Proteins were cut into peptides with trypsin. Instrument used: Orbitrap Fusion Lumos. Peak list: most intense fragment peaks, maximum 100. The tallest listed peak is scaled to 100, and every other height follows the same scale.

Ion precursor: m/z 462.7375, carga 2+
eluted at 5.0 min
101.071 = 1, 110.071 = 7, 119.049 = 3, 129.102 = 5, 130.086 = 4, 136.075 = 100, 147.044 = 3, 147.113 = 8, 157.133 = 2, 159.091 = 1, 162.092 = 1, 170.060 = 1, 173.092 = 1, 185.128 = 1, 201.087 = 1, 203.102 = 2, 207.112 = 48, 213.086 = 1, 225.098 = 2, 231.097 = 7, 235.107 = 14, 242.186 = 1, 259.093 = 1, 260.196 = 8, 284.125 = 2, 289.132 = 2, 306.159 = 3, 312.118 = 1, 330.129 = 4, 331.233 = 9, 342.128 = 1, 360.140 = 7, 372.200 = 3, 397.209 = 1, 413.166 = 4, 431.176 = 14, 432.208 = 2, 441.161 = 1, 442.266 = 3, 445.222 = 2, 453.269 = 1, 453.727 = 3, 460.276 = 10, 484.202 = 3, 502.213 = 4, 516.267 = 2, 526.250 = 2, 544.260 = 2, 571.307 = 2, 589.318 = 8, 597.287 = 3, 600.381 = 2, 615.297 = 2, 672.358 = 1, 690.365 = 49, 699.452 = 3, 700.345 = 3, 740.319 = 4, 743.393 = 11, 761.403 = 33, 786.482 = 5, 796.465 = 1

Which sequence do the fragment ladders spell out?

The neutral mass of the precursor (m/z 462.7375, 2+) is 923.460 Da.

Series: y; read from: C-terminus; start: water plus a proton (19.018):
y1 147.113: +128.095 = K
y2 260.196: +113.083 = L/I
y3 331.233: +71.037 = A
y4 460.276: +129.043 = E
y5 589.318: +129.042 = E
y6 690.365: +101.047 = T
y7 761.403: +71.038 = A
Whole peptide (MH+) minus the last y ion: 163.06 = Y

The match is the peptide YATEEALK. Its calculated mass is 923.460 Da. Caveat: nothing in these steps tells L from I.

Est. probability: 99%
Labelled peaks: imm(Y) 136.075 | y(6) 690.365 | a(2) 207.112 | y(7) 761.403 | internal ATEE 431.176 | b(2) 235.107 | y(7)-H2O 743.393 | y(4) 460.276 | y(3) 331.233 | y(1) 147.113 | y(2) 260.196 | y(5) 589.318 | internal TE 231.097 | internal TEE 360.140 | y(1)-H2O 129.102 | internal EEA 330.129 | y(1)-NH3 130.086 | p-H2O++ 453.727 | y(4)-H2O 442.266 | y(7)-H2O++ 372.200 | internal AL-CO 157.133 | y(5)-H2O 571.307 | internal TE-CO 203.102 | internal EA 201.087 | internal EEA-H2O 312.118 | internal AT 173.092 | internal TE-H2O 213.086 | y(6)-H2O 672.358 | internal EE 259.093 | internal TEE-H2O 342.128 | y(2)-H2O 242.186 | internal AL 185.128